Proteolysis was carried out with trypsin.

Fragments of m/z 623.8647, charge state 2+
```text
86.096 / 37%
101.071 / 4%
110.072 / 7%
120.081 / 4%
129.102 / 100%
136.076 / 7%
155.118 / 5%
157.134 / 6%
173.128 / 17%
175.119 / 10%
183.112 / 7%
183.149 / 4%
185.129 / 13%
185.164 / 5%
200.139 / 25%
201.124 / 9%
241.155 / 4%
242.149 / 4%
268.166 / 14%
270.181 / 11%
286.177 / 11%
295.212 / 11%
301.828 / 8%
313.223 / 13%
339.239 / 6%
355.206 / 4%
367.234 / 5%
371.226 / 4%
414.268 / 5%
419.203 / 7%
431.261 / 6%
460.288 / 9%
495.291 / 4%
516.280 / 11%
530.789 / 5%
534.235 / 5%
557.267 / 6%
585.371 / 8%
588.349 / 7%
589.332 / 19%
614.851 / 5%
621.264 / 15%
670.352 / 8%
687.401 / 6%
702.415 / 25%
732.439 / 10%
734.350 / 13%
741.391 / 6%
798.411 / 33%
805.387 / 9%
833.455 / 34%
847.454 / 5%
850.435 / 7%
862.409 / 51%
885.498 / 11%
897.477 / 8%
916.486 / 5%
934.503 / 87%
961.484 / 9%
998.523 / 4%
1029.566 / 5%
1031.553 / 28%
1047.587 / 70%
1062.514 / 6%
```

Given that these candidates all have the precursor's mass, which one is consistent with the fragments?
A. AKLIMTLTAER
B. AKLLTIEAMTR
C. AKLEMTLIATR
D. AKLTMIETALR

Answer: D (AKLTMIETALR).

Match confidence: high
Peak assignments: immonium L/I 86.096; y1 175.119; b2-NH3 183.112; b2 200.139; b3-H2O 295.212; b3 313.223; b4 414.268; y4 460.288; y10++ 588.349; y5 589.332; y6 702.415; y7 833.455; y8-H2O 916.486; y8 934.503; y9 1047.587
Probably mixed in: IATVGALSDM(ox)PR/2 at m/z 623.82, with b2 185.129; b3 286.177; y4 534.235; y5 621.264; y6 734.350; y7 805.387; y8 862.409; y9 961.484